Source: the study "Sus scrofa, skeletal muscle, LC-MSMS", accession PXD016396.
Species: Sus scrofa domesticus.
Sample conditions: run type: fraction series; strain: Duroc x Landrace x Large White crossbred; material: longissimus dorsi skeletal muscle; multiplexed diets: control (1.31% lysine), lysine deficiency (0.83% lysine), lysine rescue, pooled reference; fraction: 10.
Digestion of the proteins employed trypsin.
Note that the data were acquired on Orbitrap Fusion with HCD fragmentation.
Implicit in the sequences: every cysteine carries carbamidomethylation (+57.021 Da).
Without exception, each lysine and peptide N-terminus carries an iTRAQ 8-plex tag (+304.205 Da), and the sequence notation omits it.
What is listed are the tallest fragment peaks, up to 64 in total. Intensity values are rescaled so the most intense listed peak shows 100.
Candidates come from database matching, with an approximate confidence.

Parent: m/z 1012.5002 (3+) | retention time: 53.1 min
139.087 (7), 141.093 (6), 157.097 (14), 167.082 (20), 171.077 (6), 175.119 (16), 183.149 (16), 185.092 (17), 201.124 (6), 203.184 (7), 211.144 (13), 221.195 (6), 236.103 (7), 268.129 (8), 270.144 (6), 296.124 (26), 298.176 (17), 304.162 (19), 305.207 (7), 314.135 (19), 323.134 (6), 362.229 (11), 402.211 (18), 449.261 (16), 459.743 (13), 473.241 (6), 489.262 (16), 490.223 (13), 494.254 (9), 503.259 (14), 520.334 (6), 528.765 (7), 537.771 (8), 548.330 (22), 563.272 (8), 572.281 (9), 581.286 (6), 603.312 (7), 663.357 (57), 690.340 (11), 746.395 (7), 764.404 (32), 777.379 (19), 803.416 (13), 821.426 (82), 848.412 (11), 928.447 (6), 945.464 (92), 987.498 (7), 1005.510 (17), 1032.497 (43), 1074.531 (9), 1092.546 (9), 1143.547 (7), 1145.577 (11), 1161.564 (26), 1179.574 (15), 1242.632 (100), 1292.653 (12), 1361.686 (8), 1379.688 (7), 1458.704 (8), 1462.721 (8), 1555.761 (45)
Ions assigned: 157.097 internal PS-CO, 167.082 internal PS-H2O, 175.119 y1+, 183.149 internal PL-CO, 185.092 internal PS, 201.124 internal SL, 211.144 internal PL, 296.124 internal PSE-H2O, 298.176 internal PLS, 304.162 y2+, 314.135 internal PSE, 362.229 b1+, 449.261 b2+, 473.241 y9++, 490.223 y4+, 520.334 a3+, 548.330 b3+, 603.312 y5+, 663.357 b4+, 690.340 y6+, 746.395 b5-H2O+, 764.404 b5+, 777.379 y7+, 803.416 b6-H2O+, 821.426 b6+, 848.412 y8+, 928.447 y9-NH3+, 945.464 y9+, 987.498 b8-H2O+, 1005.510 b8+, 1032.497 y10+, 1074.531 b9-H2O+, 1092.546 b9+, 1145.577 y11+, 1161.564 b10-H2O+, 1179.574 b10+, 1242.632 y12+, 1292.653 b11+, 1361.686 b12-H2O+, 1379.688 b12+, 1458.704 y14+, 1462.721 b13-H2O+, 1555.761 y15+
Likeliest peptide: GSVDTGPSSSLSTPSEPLSPASSLGEER
Assignment confidence: 0.99
Runners-up: none close
Mass error: -3.2 ppm
Neutral mass: 3034.479 Da
Order not shown by the fragments: P7-S8, S15-E16, G25-E26